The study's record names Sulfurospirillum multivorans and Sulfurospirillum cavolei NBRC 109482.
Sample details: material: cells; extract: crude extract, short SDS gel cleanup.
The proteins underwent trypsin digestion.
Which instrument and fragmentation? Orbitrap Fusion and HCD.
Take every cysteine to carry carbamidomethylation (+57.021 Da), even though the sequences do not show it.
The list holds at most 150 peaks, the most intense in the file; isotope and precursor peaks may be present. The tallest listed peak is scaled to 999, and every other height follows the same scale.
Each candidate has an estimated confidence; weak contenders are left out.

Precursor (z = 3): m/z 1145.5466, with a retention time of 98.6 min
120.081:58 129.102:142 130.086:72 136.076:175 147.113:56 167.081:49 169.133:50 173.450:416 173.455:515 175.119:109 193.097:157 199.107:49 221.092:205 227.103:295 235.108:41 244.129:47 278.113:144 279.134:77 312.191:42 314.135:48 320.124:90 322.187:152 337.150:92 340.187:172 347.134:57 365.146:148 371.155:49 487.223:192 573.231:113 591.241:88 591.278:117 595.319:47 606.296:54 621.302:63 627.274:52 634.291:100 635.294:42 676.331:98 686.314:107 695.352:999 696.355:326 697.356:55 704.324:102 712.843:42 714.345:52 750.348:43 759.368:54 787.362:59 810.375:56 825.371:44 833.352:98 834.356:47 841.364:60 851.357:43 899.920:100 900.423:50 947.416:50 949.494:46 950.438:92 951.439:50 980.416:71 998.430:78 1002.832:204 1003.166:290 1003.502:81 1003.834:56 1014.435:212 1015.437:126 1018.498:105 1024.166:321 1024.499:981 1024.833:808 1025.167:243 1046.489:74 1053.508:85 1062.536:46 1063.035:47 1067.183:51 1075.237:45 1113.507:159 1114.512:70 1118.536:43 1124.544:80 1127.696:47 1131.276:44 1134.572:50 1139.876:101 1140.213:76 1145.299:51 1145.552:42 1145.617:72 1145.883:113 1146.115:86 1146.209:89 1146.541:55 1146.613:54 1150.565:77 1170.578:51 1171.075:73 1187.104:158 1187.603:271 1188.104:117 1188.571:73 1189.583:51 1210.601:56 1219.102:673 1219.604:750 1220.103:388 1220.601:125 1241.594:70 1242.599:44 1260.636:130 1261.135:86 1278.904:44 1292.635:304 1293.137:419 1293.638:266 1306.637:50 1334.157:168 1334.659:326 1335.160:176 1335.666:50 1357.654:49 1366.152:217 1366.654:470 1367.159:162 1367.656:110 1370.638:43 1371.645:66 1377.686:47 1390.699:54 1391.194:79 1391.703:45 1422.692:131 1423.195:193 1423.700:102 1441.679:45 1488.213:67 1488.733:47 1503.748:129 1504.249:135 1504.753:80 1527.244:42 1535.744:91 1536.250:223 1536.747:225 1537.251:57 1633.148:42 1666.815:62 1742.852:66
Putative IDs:
* GYGSPEIM[Oxidation]FPSEVLIDELAEKVGM[Oxidation]DPFEFR [secure, 99%]
Chemical formula: C155H232N34O50S2
Explained intensity: 67%
Cleavages seen: 19 of 29
Order not shown by the fragments: G1-Y2, P5-E6, S11-E12, V13-I15, D16-L18, G23-M24, P26-E28
Annotated peaks: y5 at 695.352, y21^2+ 13C at 1219.604, y21^2+ at 1219.102, y23^2+ 13C at 1366.654, y22^2+ 13C at 1293.137, y21^2+ 13C2 at 1220.103, y5 13C at 696.355, y23-CH4SO^2+ 13C at 1334.659, y22^2+ at 1292.635, internal PE at 227.103, y21-CH4SO^2+ 13C at 1187.603, y22^2+ 13C2 at 1293.638, y26^2+ 13C2 at 1536.747, y26^2+ 13C at 1536.250, y23^2+ at 1366.152, y8 at 1014.435, b2 at 221.092, y24^2+ 13C at 1423.195, internal PEIM[Oxidation] at 487.223, y23-CH4SO^2+ 13C2 at 1335.160, Y immonium at 136.076, internal PEI at 340.187, y23-CH4SO^2+ at 1334.157, y23^2+ 13C2 at 1367.159, y9 at 1113.507, y21-CH4SO^2+ at 1187.104, a2 at 193.097, y2 at 322.187, b4 at 365.146, b3 at 278.113, y26-CH4SO^2+ 13C at 1504.249, y24^2+ at 1422.692, y22-CH4SO^2+ at 1260.636, y26-CH4SO^2+ at 1503.748, y8 13C at 1015.437, y21^2+ 13C3 at 1220.601, y21-CH4SO^2+ 13C2 at 1188.104, b6-H2O at 573.231, precursor^3+ 13C at 1145.883, y23^2+ 13C3 at 1367.656, y1 at 175.119, b7-H2O at 686.314, y24^2+ 13C2 at 1423.700, b7 at 704.324, precursor-NH3^3+ at 1139.876, y15^2+ at 899.920, internal PEIM[Oxidation]F at 634.291, b8-H2O at 833.352, a7 at 676.331, a4 at 337.150, y8-CH4SO at 950.438, y26^2+ at 1535.744, precursor^3+ 13C2 at 1146.209, b6 at 591.241, y22-CH4SO^2+ 13C at 1261.135, y26-CH4SO^2+ 13C2 at 1504.753, y24-CH4SO^2+ 13C at 1391.194, b9 at 998.430, precursor-NH3^3+ 13C at 1140.213, y20^2+ 13C at 1171.075, b9-H2O at 980.416, y10 at 1241.594, y9 13C at 1114.512, y11 13C at 1371.645, y10^2+ at 621.302, b8-CH4SO at 787.362, F immonium at 120.081, b4-H2O at 347.134, y26^2+ 13C3 at 1537.251, y6 at 810.375, precursor^3+ 13C3 at 1146.541, y5 13C2 at 697.356, y24-CH4SO^2+ at 1390.699, y20^2+ at 1170.578, y11-CH4SO at 1306.637, y8-CH4SO 13C at 951.439, y23-CH4SO^2+ 13C3 at 1335.666, y15^2+ 13C at 900.423, internal GSPE at 371.155, internal PE-CO at 199.107, internal SPE at 314.135, y18^2+ 13C at 1063.035, b8-H2O 13C at 834.356, y12-CH4SO at 1377.686, y18^2+ at 1062.536, y12 at 1441.679, y24-CH4SO^2+ 13C2 at 1391.703, y10 13C at 1242.599, y11 at 1370.638, b8 at 851.357, y19-NH3^2+ at 1118.536, precursor^3+ at 1145.552, internal PEIM[Oxidation]F 13C at 635.294